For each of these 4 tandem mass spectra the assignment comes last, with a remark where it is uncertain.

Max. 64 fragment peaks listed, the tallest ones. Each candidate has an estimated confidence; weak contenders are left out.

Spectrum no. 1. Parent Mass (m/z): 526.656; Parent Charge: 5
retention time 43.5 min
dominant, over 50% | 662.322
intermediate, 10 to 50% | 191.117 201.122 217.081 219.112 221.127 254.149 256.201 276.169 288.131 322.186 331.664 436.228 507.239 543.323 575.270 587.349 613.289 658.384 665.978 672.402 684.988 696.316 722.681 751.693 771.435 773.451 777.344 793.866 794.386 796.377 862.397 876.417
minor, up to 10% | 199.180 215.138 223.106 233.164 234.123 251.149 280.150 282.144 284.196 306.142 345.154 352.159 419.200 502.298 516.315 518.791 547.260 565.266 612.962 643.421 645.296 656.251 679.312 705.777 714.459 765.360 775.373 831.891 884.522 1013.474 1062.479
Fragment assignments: 322.19 (y_2+ +FR), 436.23 (y_3+ +N), 565.27 (y_4+ +E), 662.32 (y_5+ +P), 331.66 (y_5++), 777.34 (y_6+ +D), 876.42 (y_7+ +V), 1013.47 (y_8+ +H), 507.24 (y_8++), 765.36 (y_12++), 862.40 (y_13++ +H[+57.0215]), 575.27 (y_13+++), 612.96 (y_14+++ +L), 684.99 (y_16+++ +SE), 722.68 (y_17+++ +L), 751.69 (y_18+++ +S), 775.37 (y_19+++ +A), 306.14 (b_3+ +GTF), 419.20 (y_3-NH3+), 547.26 (y_4-H2O+), 645.30 (y_5-NH3+), 288.13 (b_3-H2O+), 191.12 (int FA-CO), 201.12 (int SL), 217.08 (int SE), 219.11 (int FA), 251.15 (int LH), 352.16 (int HVD)
Suggested sequence: GTFASLSELH[+57.0215]C[+57.0215]DKLHVDPENFR (0.40) / [+57.0215]-GTFASLSELHC[+57.0215]DKLHVDPENFR (0.15) / GTFASLSELHC[+57.0215]D[+57.0215]KLHVDPENFR (0.05) / GTFASLSELHC[+57.0215]DK[+57.0215]LHVDPENFR (0.05) / none of these (0.35)
Observed mass: 2628.244 Da

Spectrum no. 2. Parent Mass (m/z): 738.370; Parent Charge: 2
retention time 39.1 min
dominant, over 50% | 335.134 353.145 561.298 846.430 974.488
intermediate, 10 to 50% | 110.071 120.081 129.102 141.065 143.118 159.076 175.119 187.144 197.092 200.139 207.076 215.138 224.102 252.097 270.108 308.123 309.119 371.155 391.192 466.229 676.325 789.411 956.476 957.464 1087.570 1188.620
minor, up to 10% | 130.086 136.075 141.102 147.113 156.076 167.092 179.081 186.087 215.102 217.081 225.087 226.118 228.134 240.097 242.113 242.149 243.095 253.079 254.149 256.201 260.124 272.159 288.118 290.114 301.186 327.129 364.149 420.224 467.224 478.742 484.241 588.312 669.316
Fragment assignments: 175.12 (y_1+ +R), 391.19 (y_3+ +SE), 561.30 (y_5+ +GL), 676.33 (y_6+ +D), 789.41 (y_7+ +L), 846.43 (y_8+ +G), 974.49 (y_9+ +Q), 1087.57 (y_10+ +I), 1188.62 (y_11+ +T), 288.12 (b_2+ +[+57.0215]-ET), 956.48 (y_9-H2O+), 957.46 (y_9-NH3+), 478.74 (y_9-H2O++), 270.11 (b_2-H2O+), 371.16 (b_3-H2O+), 484.24 (b_4-H2O+), 669.32 (b_6-H2O+), 159.08 (a_1+), 260.12 (a_2+), 186.09 (int QG), 187.14 (int TI-CO), 215.14 (int TI), 217.08 (int SE), 242.15 (int IQ)
Suggested sequence: [+57.0215]-ETTIQGLDGLSER (0.60) / E[+57.0215]TTIQGLDGLSER (0.05) / none of these (0.35)
Observed mass: 1474.725 Da

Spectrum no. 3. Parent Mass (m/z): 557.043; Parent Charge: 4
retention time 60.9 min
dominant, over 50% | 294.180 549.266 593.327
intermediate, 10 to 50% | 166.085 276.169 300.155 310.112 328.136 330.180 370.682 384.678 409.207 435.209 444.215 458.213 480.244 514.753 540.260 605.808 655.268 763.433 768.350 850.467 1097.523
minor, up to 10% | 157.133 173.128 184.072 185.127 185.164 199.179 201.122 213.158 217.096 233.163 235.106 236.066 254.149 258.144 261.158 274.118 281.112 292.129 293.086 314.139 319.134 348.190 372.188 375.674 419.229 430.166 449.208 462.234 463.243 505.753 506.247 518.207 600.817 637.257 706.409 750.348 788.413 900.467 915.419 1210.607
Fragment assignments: 294.18 (y_2+ +FK), 409.21 (y_3+ +D), 480.24 (y_4+ +A), 593.33 (y_5+ +L), 706.41 (y_6+ +I), 763.43 (y_7+ +G), 850.47 (y_8+ +S), 310.11 (b_2+ +[+57.0215]-DH), 518.21 (b_4+ +HA), 655.27 (b_5+ +H), 328.14 (b_5++), 768.35 (b_6+ +L), 384.68 (b_6++), 915.42 (b_7+ +F), 458.21 (b_7++), 514.75 (b_8++ +L), 276.17 (y_2-H2O+), 462.23 (y_4-H2O+), 637.26 (b_5-H2O+), 319.13 (b_5-H2O++), 375.67 (b_6-H2O++), 449.21 (b_7-H2O++), 505.75 (b_8-H2O++), 1097.52 (b_9-H2O+), 549.27 (b_9-H2O++), 1210.61 (b_10-H2O+), 605.81 (b_10-H2O++), 157.13 (int LA-CO), 173.13 (int LS-CO), 185.13 (int LA), 201.12 (int LS), 217.10 (int FS-H2O), 233.16 (int LF-CO), 235.11 (int FS), 258.14 (int SGI), 261.16 (int LF), 274.12 (int FSG-H2O), 292.13 (int FSG), 300.16 (int LAD), 330.18 (int FLS-H2O), 348.19 (int FLS)
Suggested sequence: [+57.0215]-DHHAHLFLSIFSGILADFK (0.40) / DH[+57.0215]HAHLFLSIFSGILADFK (0.30) / none of these (0.30)
Observed mass: 2224.143 Da

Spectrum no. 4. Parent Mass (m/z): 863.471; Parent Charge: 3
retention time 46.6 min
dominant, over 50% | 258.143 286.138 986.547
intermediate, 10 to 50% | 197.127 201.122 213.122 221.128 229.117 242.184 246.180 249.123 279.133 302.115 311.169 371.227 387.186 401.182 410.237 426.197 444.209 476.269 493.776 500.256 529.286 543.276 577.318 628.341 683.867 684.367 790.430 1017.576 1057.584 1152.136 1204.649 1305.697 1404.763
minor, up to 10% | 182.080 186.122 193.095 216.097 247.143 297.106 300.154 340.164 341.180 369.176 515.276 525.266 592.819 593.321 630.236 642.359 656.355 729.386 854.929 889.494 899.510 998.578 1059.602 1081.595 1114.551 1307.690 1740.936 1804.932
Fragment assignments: 246.18 (y_2+ +VK), 476.27 (y_4+ +TE), 577.32 (y_5+ +T), 790.43 (y_7+ +NV), 889.49 (y_8+ +V), 986.55 (y_9+ +P), 493.78 (y_9++), 1057.58 (y_10+ +A), 1204.65 (y_11+ +F), 1305.70 (y_12+ +T), 1404.76 (y_13+ +V), 1804.93 (y_17+), 1152.14 (y_22++), 286.14 (b_2+ +[+57.0215]-VE), 387.19 (b_3+ +T), 444.21 (b_4+ +G), 543.28 (b_5+ +V), 656.36 (b_6+ +L), 592.82 (b_11++), 642.36 (b_12++ +V), 1740.94 (y_17-CH4SO+), 369.18 (b_3-H2O+), 426.20 (b_4-H2O+), 525.27 (b_5-H2O+), 683.87 (b_13-H2O++), 684.37 (b_13-NH3++), 258.14 (a_2+), 197.13 (int PV), 201.12 (int VT), 221.13 (int TF-CO), 229.12 (int EV), 242.18 (int LK), 249.12 (int TF), 302.12 (int PGM[+15.9949]), 311.17 (int PVN), 371.23 (int TGVL), 401.18 (int PGM[+15.9949]V), 410.24 (int PVNV), 593.32 (b_11++ isotope)
Suggested sequence: [+57.0215]-VETGVLKPGM[+15.9949]VVTFAPVNVTTEVK (0.50) / [+57.0215]-VETGVLKP[+15.9949]GMVVTFAPVNVTTEVK (0.20) / none of these (0.30)
Observed mass: 2587.391 Da

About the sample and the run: Digestion of the proteins employed trypsin. Fragmentation by HCD.